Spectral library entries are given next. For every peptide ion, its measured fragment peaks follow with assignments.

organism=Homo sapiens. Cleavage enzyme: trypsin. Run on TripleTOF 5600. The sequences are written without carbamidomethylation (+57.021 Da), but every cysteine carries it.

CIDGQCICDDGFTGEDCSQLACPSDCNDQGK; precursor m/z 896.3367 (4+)
86.096 11 L/I immonium
120.080 25 F immonium
133.042 20 a1
246.129 42 a2
274.125 17 b2
276.065 14 CD internal
301.116 8 DGQ internal
315.169 13 y3-NH3
332.189 8 y3
389.154 16 b3
391.084 8
391.103 8
403.161 6
434.159 8
447.223 8 y4
448.124 8
461.148 8 DGQC internal
463.203 10
483.211 9
491.155 8 DCSQ internal
510.710 16 y9++
560.265 7
561.266 7 y5
567.202 10
574.186 7
574.240 17 b5
590.728 10 y10++
643.257 14
689.217 18
705.270 8
716.241 10 b6-H2O
721.284 13 y6
721.309 14
734.239 9
734.266 21 b6
756.347 7
778.255 7
817.293 7
836.320 13 y7
836.354 8
847.348 20 b7
849.258 6
874.313 7
923.341 10 y8
923.370 19
960.373 9
1002.405 12 y9-H2O
1003.373 8 y9-NH3
1020.392 64 y9
1020.422 100
1021.411 23
1059.437 9
1122.404 8 b9
1162.410 7 y10-H2O
1163.380 11
1180.434 37 y10
1180.473 18
1182.430 7
1251.465 25 y11
1251.507 22
1294.507 7
1364.588 10 y12
Match probability: 0.99

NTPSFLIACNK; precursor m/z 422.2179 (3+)
86.096 70 L/I immonium
120.083 10 F immonium
129.102 12 y1-H2O
130.089 8 y1-NH3
147.115 24 y1
188.104 11 a2
195.077 8
197.129 32
215.139 33
216.096 9 b2
225.120 8
228.164 9
243.133 31
246.183 21
261.158 23 y2
301.203 10
310.216 8
314.138 8
314.159 11
316.177 8
332.159 11 PSF internal
333.190 20
338.200 18
338.219 13
345.155 8
356.225 12
359.258 27
359.276 17
404.162 10 y3-NH3
443.238 11
444.226 9
445.245 14 PSFL internal
461.253 10
467.238 14
467.268 9
470.289 21
470.309 22
488.308 100
492.205 13
492.223 83 y4
492.245 19
512.217 7
528.281 18
529.242 34 b5-H2O
532.284 13
532.299 33
533.294 14
547.264 9
580.337 16
601.374 30
601.404 49
605.296 26 y5
605.319 48
619.239 16
642.296 11
642.330 30 b6-H2O
643.308 18 b6-NH3
673.336 8
714.465 7
718.386 13 y6
865.470 8 y7
952.490 11 y8
Match probability: 0.99

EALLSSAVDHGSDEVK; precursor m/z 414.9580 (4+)
84.044 21 E-H2O immonium
84.081 34 K-NH3 immonium
86.098 100 L/I immonium
110.071 27 H immonium
129.105 25
130.089 29 y1-NH3
143.116 24
147.115 37 y1
155.086 27
175.120 22
183.076 21 b2-H2O
199.184 32
201.088 81 b2
214.118 21
229.117 22
235.109 53
246.186 40 y2
253.094 35
256.179 21
263.100 20
268.168 40
296.169 46 b3-H2O
314.173 57 b3
322.196 32
323.187 25
369.262 25
383.199 21
386.178 26 y7++
386.200 30
401.702 21
404.256 28
409.236 20
437.211 29
438.222 24
443.702 29 y8++
493.224 46 y9++
493.245 89
508.253 21
522.301 27
526.194 19
528.760 80 y10++
546.278 35
566.282 24
567.247 32
567.278 24
572.276 59 y11++
597.779 60
615.399 24
616.288 31 y6-H2O
616.414 27
625.279 27
634.294 40 y6
634.331 21
641.219 37
641.409 19
654.310 21
716.395 27
722.280 27
730.447 42
740.297 37
769.318 25
771.373 43 y7
811.317 38
886.388 45 y8
Match probability: 0.99

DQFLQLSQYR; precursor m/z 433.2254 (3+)
84.049 4
86.099 16 L/I immonium
133.062 7
175.122 8 y1
216.102 8 a2
227.071 6
233.169 8
242.150 4 LQ internal
244.082 9
244.086 11
244.095 31 b2
244.104 9
261.167 7
268.634 3
277.145 4 y4++
316.662 4
321.159 8 y2-NH3
338.182 22 y2
346.145 6
363.162 3 a3
374.125 4
389.224 13
391.166 42 b3
431.207 6
449.222 11 y3-NH3
466.241 28 y3
466.253 7
466.259 4
466.266 4
476.256 3
487.223 6 b4-NH3
489.283 4
504.227 5
504.251 16 b4
521.280 6
536.256 6 y4-NH3
538.260 3
553.273 100 y4
553.292 19
553.299 10
604.301 5
615.279 6 b5-NH3
632.300 3 b5
632.308 7
632.315 3
632.322 3
632.333 3
648.354 10 y5-H2O
666.339 6
666.346 8
666.354 11 y5
666.361 13
666.368 15
666.376 11
666.383 8
666.390 6
667.342 7
745.383 9 b6
759.377 7
776.397 11 y6-H2O
777.371 7
794.400 10 y6
Match probability: 0.99

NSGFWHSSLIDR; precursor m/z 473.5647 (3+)
86.098 54 L/I immonium
110.074 8 H immonium
120.085 10
136.074 7
159.096 7 W immonium
174.090 5 a2
175.121 9 y1
197.132 6
199.184 34
215.139 7
217.134 7
227.178 19
243.136 6
245.130 10
249.159 7
249.169 7
258.148 12
276.163 7
310.214 5
311.136 6
374.179 15
403.225 7 y3
403.238 7
405.225 7 y7-H2O++
414.225 14 y7++
423.228 5
438.223 10
438.256 5
462.210 6
464.775 7
501.317 5
502.278 6
507.255 7 y8++
516.316 9 y4
520.275 100
521.289 6
535.249 6
551.324 8
552.285 6
570.282 8
570.306 7
603.351 7 y5
609.311 15 y10++
619.350 13
630.345 5
652.834 6 y11++
653.320 6
671.390 8
671.416 12
678.315 6
680.352 7
690.383 26 y6
691.355 5
720.384 58
720.405 40
720.420 20
737.356 9
737.390 37
815.457 7
827.417 9
828.443 6
833.470 13
833.494 8
Match probability: 0.99